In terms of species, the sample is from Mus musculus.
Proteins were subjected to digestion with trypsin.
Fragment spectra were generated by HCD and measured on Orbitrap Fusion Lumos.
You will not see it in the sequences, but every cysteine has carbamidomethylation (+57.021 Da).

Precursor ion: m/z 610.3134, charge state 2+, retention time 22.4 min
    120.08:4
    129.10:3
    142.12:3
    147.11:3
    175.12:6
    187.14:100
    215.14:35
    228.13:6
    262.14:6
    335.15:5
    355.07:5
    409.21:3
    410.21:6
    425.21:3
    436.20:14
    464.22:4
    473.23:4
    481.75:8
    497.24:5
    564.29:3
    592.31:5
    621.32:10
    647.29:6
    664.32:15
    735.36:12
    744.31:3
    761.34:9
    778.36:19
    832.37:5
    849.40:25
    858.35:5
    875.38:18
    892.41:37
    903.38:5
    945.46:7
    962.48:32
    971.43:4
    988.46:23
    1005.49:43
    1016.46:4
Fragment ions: none made
Match: no reliable match
Neutral mass: 1218.612 Da